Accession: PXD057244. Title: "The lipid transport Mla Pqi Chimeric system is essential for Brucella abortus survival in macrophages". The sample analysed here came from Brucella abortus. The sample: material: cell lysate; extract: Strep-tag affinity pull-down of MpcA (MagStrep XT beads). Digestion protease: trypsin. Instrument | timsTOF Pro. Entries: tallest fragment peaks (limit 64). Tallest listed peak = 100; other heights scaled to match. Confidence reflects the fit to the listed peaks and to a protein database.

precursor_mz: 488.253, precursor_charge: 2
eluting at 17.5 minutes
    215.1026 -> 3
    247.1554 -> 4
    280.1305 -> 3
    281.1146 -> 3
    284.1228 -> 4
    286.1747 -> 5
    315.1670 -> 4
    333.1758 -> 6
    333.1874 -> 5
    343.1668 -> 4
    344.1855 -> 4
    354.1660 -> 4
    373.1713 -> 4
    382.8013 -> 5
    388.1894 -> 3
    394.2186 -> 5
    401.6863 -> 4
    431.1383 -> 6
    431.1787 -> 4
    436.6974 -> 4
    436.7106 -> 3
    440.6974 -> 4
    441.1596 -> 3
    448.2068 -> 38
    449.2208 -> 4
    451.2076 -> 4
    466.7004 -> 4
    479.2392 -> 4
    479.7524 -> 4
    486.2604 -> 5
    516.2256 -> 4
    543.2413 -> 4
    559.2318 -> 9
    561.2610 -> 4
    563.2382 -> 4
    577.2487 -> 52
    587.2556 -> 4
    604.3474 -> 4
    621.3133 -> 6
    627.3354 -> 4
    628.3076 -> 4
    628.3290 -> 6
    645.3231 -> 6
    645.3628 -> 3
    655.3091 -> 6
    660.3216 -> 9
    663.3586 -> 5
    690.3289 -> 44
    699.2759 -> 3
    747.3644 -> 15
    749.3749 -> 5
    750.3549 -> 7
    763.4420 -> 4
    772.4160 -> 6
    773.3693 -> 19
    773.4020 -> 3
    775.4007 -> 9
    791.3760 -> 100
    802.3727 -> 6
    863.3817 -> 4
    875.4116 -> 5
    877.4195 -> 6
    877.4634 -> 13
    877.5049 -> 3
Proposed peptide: AITLEN(+0.98)GEK, probability 0.99
PTMs: deamidation on N6
Elemental formula: C41H70N10O17
Explained intensity: 53%
Cleavages seen: 5 of 8
Protein match: Urease accessory protein UreE (ureE, P0C144)
Peak assignments:
    215.1026 -> 3 unassigned
    247.1554 -> 4 unassigned
    280.1305 -> 3 unassigned
    281.1146 -> 3 unassigned
    284.1228 -> 4 unassigned
    286.1747 -> 5 b3+
    315.1670 -> 4 y3-H2O+
    333.1758 -> 6 y3+
    333.1874 -> 5 unassigned
    343.1668 -> 4 unassigned
    344.1855 -> 4 unassigned
    354.1660 -> 4 unassigned
    373.1713 -> 4 unassigned
    382.8013 -> 5 unassigned
    388.1894 -> 3 unassigned
    394.2186 -> 5 unassigned
    401.6863 -> 4 unassigned
    431.1383 -> 6 int(EN(+0.98)GE)
    431.1787 -> 4 y4-NH3+
    436.6974 -> 4 unassigned
    436.7106 -> 3 unassigned
    440.6974 -> 4 unassigned
    441.1596 -> 3 unassigned
    448.2068 -> 38 y4+
    449.2208 -> 4 unassigned
    451.2076 -> 4 unassigned
    466.7004 -> 4 unassigned
    479.2392 -> 4 unassigned
    479.7524 -> 4 unassigned
    486.2604 -> 5 unassigned
    516.2256 -> 4 unassigned
    543.2413 -> 4 unassigned
    559.2318 -> 9 y5-H2O+
    561.2610 -> 4 unassigned
    563.2382 -> 4 unassigned
    577.2487 -> 52 y5+
    587.2556 -> 4 unassigned
    604.3474 -> 4 unassigned
    621.3133 -> 6 unassigned
    627.3354 -> 4 unassigned
    628.3076 -> 4 unassigned
    628.3290 -> 6 unassigned
    645.3231 -> 6 unassigned
    645.3628 -> 3 unassigned
    655.3091 -> 6 unassigned
    660.3216 -> 9 unassigned
    663.3586 -> 5 unassigned
    690.3289 -> 44 y6+
    699.2759 -> 3 unassigned
    747.3644 -> 15 unassigned
    749.3749 -> 5 unassigned
    750.3549 -> 7 unassigned
    763.4420 -> 4 unassigned
    772.4160 -> 6 unassigned
    773.3693 -> 19 y7-H2O+
    773.4020 -> 3 unassigned
    775.4007 -> 9 unassigned
    791.3760 -> 100 y7+
    802.3727 -> 6 unassigned
    863.3817 -> 4 unassigned
    875.4116 -> 5 unassigned
    877.4195 -> 6 unassigned
    877.4634 -> 13 unassigned
    877.5049 -> 3 unassigned